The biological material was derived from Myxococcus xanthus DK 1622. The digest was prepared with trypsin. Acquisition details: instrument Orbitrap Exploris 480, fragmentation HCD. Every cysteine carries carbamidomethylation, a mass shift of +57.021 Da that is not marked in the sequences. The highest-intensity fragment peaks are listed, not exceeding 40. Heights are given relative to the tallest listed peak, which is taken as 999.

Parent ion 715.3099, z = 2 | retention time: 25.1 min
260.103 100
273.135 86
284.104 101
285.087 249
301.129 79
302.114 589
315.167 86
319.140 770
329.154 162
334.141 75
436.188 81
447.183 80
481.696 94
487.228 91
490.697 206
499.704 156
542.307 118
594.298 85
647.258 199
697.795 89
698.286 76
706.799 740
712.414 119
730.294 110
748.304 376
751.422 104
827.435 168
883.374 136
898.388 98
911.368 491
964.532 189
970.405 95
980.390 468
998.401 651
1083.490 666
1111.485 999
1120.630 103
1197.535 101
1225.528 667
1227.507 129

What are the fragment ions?
  301.129 y2-18
  302.114 y2-17
  315.167 int SIN
  319.140 y2
  329.154 b3
  447.183 b8-18^2+
  487.228 b5
  490.697 b9-18^2+
  499.704 b9^2+
  647.258 b6
  706.799 prec-17^2+
  730.294 b7-18
  748.304 b7
  883.374 a8
  911.368 b8
  970.405 a9
  980.390 b9-18
  998.401 b9
  1083.490 a10
  1111.485 b10
  1197.535 a11
  1225.528 b11

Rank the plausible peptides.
{"RGDSACTYSINW": 0.99}

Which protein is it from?
4-vinyl reductase 4VR domain-containing protein (MXAN_6755, Q1CXK1), residues 180 to 191.

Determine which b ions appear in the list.
b3, b5, b6, b7, b8, b9, b10 and b11.

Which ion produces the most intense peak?
The annotation at m/z 1111.485 is b10, which stands for the first 10 residues (RGDSACTYSI), charge 1+.

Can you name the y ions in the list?
y2.